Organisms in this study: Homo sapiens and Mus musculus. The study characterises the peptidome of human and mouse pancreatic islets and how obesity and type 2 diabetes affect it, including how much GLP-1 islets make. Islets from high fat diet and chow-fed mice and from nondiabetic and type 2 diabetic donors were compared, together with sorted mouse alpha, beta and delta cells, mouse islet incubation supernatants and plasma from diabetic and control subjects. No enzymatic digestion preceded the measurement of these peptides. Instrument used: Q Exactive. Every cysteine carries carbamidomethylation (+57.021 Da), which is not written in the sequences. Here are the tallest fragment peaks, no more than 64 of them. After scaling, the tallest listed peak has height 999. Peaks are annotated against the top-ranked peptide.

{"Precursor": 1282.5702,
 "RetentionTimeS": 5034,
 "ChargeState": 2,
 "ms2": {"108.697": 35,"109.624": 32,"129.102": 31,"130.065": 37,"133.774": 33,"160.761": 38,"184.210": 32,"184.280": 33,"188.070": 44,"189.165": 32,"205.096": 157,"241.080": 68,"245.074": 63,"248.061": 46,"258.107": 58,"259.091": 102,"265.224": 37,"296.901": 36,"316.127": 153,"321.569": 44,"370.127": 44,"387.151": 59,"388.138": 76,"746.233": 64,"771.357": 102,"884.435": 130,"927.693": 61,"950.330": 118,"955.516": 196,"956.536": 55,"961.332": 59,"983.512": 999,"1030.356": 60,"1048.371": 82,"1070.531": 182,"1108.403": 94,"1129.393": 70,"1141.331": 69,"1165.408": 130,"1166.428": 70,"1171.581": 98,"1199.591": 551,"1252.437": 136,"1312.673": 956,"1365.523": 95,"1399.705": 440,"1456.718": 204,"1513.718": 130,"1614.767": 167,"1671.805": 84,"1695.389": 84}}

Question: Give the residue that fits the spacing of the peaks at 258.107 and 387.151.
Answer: They sit 129.044 apart, and that matches glutamate (E) (residue mass 129.043).

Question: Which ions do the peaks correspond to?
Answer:
205.096: y1
950.330: y8
1108.403: y10
1165.408: y11
1252.437: y12
1365.523: y13
258.107: b3
387.151: b4
771.357: b7
884.435: b8
983.512: b9
1070.531: b10
1199.591: b11
1312.673: b12
1399.705: b13
1456.718: b14
1513.718: b15
1614.767: b16
1671.805: b17
316.127: y2-H2O
955.516: a9
1171.581: a11
241.080: internal EE-H2O
245.074: internal DE
259.091: internal EE

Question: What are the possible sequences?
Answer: [+42.0106]-SAGEVERLVSELSGGTGGDEEEEW [0.99]